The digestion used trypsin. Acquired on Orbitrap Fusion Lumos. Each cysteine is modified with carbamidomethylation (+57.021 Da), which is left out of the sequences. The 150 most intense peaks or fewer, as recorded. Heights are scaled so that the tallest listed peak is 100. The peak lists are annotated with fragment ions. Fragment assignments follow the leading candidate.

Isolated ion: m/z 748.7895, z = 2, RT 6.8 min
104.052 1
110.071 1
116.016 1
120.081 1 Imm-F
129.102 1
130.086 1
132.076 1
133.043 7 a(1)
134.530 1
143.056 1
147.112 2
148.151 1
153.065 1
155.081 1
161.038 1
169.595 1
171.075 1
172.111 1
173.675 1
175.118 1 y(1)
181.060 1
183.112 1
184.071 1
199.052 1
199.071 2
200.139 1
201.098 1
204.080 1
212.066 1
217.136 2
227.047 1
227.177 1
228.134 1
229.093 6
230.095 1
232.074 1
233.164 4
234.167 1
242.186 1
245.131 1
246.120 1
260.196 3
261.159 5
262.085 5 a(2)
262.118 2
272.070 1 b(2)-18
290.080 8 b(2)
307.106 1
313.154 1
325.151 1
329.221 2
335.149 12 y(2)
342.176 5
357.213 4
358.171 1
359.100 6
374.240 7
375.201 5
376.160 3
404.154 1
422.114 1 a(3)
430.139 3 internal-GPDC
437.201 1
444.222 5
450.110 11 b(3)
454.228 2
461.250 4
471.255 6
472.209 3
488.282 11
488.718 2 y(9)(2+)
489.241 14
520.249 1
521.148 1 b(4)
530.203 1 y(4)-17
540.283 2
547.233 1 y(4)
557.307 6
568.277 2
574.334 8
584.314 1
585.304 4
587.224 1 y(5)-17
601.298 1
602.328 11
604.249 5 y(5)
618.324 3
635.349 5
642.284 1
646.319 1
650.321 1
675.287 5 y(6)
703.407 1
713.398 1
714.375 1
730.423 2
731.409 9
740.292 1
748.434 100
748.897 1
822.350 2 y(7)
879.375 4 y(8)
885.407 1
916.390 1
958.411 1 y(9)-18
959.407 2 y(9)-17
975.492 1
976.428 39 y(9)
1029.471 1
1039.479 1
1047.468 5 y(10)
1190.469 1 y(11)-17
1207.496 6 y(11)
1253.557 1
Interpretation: CECAPGFAGPDCR
Confidence: 0.99
Modifications: only the fixed ones
Theoretical neutral mass: 1495.5643 Da
Precursor error: +0.1 ppm
Bonds covered: 10 of 12
Residues whose order the peaks leave open: C1-E2, P10-D11